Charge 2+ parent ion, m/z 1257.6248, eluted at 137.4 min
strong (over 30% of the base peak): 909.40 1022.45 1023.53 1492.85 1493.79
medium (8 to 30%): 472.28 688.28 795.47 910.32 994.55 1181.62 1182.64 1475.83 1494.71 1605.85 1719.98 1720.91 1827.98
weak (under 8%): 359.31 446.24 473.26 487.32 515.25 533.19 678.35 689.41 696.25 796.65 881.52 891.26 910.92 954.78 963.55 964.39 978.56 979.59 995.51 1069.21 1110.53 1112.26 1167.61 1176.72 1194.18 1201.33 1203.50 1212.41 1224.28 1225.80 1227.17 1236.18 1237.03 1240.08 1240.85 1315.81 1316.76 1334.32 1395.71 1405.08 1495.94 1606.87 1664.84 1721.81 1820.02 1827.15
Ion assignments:
472.28,y4
688.28,y6
963.55,y8
1110.53,y9
1181.62,y10
1395.71,y12
1492.85,y13
1605.85,y14
1719.98,y15
359.31,b1
446.24,b2
533.19,b3
696.25,b4
795.47,b5
909.40,b6
1022.45,b7
1475.83,y13-NH3
515.25,b3-H2O
678.35,b4-H2O
1203.50,b9-NH3
1315.81,b10-H2O
1316.76,b10-NH3
881.52,a6
994.55,a7
473.26,y4 13C
689.41,y6 13C
796.65,b5 13C
910.32,b6 13C
1023.53,b7 13C
1182.64,y10 13C
1606.87,y14 13C
1720.91,y15 13C
Assignment: (+229.16)-ESSYVNIPTIAFC(+57.02)DTDSPLR
Confidence: 0.99
Not ruled out: nothing close
Formula: C107[13C]4H173N26[15N]O37S; Calculated mass: 2513.2311 Da; Matched intensity: 63%; Bond coverage: 13 of 19; Residues whose order the peaks leave open: T9-I10, C13-D14, T15-D16, S17-R20

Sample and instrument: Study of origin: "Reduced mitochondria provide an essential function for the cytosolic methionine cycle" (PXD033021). Source organism: Paratrimastix pyriformis. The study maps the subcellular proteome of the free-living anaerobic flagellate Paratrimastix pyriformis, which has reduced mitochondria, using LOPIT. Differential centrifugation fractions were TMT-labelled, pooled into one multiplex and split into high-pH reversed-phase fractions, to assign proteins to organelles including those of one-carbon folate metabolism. Recorded for this sample: material: cells; tmt channels: differential centrifugation subcellular fractions (LOPIT). Proteolysis was carried out with trypsin. The peptide ions were fragmented by CID; the mass spectrometer was Orbitrap Fusion. Fragment masses are of low resolution, good to about 0.5 m/z.